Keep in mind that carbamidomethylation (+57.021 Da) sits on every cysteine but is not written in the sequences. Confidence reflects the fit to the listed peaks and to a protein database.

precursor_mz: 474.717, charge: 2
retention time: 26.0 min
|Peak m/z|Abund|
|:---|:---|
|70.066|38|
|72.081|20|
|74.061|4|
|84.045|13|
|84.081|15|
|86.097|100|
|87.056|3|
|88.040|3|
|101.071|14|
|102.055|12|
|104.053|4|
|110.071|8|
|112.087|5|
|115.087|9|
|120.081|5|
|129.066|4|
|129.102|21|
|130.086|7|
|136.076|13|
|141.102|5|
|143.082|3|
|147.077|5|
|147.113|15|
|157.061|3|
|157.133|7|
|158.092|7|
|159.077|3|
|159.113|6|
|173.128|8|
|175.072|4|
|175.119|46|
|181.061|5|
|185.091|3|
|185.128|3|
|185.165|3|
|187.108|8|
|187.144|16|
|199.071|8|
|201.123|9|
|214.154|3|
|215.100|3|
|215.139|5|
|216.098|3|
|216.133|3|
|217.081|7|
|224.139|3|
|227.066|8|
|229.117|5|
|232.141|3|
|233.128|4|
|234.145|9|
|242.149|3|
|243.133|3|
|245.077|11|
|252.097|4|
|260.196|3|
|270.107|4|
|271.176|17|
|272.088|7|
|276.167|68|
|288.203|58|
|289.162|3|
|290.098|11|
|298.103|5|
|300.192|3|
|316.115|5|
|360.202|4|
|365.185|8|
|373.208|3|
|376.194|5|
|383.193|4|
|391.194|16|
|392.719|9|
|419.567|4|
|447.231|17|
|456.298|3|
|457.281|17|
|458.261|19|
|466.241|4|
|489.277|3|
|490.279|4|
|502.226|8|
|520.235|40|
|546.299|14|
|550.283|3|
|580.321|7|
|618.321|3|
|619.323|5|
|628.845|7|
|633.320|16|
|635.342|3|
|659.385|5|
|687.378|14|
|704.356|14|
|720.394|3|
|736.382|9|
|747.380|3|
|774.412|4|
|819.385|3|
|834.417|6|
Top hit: EDALEDTR
Probability: 0.99
Lower-ranked matches: none
Mods: none
Molecular formula: C37H61N11O18
Bond coverage: 7 of 7
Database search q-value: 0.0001
Source protein: Clusterin (Clu, Q06890)
Order not shown by the fragments: none
Explained peaks: 74.061 (Imm-T) | 84.045 (Imm-E-H2O) | 86.097 (Imm-L/I) | 88.040 (Imm-D) | 102.055 (a1) | 112.087 (Imm-R-NH3) | 158.092 (y1-NH3) | 175.119 (y1) | 217.081 (a2) | 227.066 (b2-H2O) | 245.077 (b2) | 276.167 (y2) | 298.103 (b3-H2O) | 316.115 (b3) | 391.194 (y3) | 502.226 (y4-H2O) | 520.235 (y4) | 633.320 (y5) | 704.356 (y6) | 819.385 (y7)
Probable co-eluting peptide: LSQELSGGR (2+, m/z 473.75): 201.123 (b2) | 232.141 (y2) | 289.162 (y3) | 376.194 (y4) | 489.277 (y5) | 618.321 (y6)

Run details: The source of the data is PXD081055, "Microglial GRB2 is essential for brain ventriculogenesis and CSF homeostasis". Sampled organism(s): Mus musculus. The sample: material: whole brain; genotype: microglia-specific Grb2 knockout (Cx3cr1-Cre Grb2 fl/fl); health: hydrocephalus. Proteins were digested with trypsin. Setup: Q Exactive Plus, HCD.